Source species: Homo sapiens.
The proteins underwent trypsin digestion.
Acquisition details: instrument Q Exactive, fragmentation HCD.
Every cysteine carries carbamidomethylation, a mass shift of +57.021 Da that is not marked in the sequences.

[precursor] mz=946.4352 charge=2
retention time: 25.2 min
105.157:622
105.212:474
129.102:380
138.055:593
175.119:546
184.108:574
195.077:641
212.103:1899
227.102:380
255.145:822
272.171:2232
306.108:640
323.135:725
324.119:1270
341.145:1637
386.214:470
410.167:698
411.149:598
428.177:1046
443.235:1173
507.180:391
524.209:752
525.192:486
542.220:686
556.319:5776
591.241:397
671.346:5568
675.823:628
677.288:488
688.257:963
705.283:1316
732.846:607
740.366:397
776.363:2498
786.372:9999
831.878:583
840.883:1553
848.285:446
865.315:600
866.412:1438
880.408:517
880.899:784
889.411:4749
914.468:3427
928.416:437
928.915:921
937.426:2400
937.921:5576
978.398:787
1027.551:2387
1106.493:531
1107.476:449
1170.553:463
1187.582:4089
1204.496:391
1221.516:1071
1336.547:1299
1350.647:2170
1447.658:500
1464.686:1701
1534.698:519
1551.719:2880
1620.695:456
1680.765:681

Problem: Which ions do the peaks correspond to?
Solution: 175.12 y1 +R; 272.17 y2 +P; 386.21 y3 +N; 443.24 y4 +G; 556.32 y5 +L; 671.35 y6 +D; 786.37 y7 +N(+0.98); 914.47 y8 +K; 1027.55 y9 +L; 1187.58 y10 +C; 1350.65 y11 +Y; 675.82 y11++; 1464.69 y12 +N; 732.85 y12++; 1551.72 y13 +S; 776.36 y13++; 1680.77 y14 +E; 840.88 y14++; 889.41 y15++ +P; 212.10 b2 +NP; 341.15 b3 +E; 428.18 b4 +S; 542.22 b5 +N; 705.28 b6 +Y; 865.32 b7 +C; 978.40 b8 +L; 1106.49 b9 +K; 1221.52 b10 +N(+0.98); 1336.55 b11 +D; 1620.70 b14 +LGN; 255.15 y2-NH3; 1170.55 y10-NH3; 1447.66 y12-NH3; 1534.70 y13-NH3; 831.88 y14-H2O++; 880.41 y15-H2O++; 880.90 y15-NH3++; 195.08 b2-NH3; 323.14 b3-H2O; 324.12 b3-NH3; 410.17 b4-H2O; 411.15 b4-NH3; 524.21 b5-H2O; 525.19 b5-NH3; 688.26 b6-NH3; 848.29 b7-NH3; 1204.50 b10-NH3; 184.11 a2; 677.29 a6; 937.43 prec-H2O++; 937.92 prec-NH3++; 227.10 int(PE); 591.24 int(PESNY)

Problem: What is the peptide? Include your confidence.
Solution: NPESNYCLKN(+0.98)DLGNPR
Confidence: 99%

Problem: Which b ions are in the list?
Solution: b2, b3, b4, b5, b6, b7, b8, b9, b10, b11 and b14.

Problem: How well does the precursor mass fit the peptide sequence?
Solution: Computed m/z 946.4338, giving +1.5 ppm error.

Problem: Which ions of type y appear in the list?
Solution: y1, y2, y3, y4, y5, y6, y7, y8, y9, y10, y11, y12, y13, y14 and y15.

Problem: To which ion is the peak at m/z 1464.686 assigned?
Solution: The peak at m/z 1464.686 comes from y12, that is, the last 12 residues (NYCLKNDLGNPR), charge 1+.